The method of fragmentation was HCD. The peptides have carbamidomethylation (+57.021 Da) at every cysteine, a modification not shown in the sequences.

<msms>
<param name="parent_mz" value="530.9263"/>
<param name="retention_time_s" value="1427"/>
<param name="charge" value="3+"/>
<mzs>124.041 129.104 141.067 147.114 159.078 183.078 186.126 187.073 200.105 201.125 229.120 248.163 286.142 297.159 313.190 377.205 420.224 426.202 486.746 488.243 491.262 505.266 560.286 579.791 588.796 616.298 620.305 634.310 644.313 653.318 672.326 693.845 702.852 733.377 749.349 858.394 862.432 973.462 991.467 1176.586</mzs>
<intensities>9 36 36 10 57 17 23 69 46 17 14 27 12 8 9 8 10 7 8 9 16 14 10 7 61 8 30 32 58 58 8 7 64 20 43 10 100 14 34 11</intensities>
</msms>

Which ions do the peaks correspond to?
* 147.11 = y1+ +K
* 248.16 = y2+ +T
* 377.21 = y3+ +E
* 505.27 = y4+ +Q
* 634.31 = y5+ +E
* 733.38 = y6+ +V
* 991.47 = y8+ +EE
* 560.29 = y9++ +K
* 1176.59 = y10+ +G
* 588.80 = y10++
* 653.32 = y11++ +E
* 702.85 = y12++ +V
* 187.07 = b2+ +GE
* 286.14 = b3+ +V
* 858.39 = b8+
* 129.10 = y1-H2O+
* 488.24 = y4-NH3+
* 616.30 = y5-H2O+
* 973.46 = y8-H2O+
* 579.79 = y10-H2O++
* 644.31 = y11-H2O++
* 693.85 = y12-H2O++
* 159.08 = a2+
* 186.13 = internal-GK
* 201.13 = internal-EV-CO
* 229.12 = internal-EV

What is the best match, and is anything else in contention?
GEVEGKEEVEQETK [confident, 99%]